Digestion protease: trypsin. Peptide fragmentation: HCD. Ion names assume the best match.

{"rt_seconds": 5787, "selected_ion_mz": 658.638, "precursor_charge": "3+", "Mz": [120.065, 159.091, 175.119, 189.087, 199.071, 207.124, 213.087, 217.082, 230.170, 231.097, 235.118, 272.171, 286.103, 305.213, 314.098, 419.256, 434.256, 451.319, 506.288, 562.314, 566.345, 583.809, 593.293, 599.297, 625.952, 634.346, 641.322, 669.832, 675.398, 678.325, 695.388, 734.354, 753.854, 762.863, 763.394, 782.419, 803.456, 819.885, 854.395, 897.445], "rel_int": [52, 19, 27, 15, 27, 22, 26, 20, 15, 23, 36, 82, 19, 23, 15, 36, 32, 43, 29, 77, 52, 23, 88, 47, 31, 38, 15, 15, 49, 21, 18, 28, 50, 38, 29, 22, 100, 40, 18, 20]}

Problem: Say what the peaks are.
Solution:
b4	803.456
b2	562.314
y1	120.065
b11-H2O++	753.854
b3	675.398
b12++	819.885
b11++	762.863
int(PH)	235.118
b1	434.256
b10++	734.354
int(SE-H2O)	199.071
intact tag	305.213
b7++	583.809
y2-H2O	231.097
int(PH-CO)	207.124
int(SE)	217.082
b13-H2O++	854.395
int(SE-CO)	189.087
b8++	641.322
b9++	669.832

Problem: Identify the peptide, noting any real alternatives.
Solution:
  [TMTpro]-EQLQPHEN[Deamidated]GEGNSET | 98%

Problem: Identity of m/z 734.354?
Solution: The m/z 734.354 peak is b10++, meaning the first 10 residues (EQLQPHENGE), charge 2+.

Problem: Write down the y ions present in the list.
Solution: y1.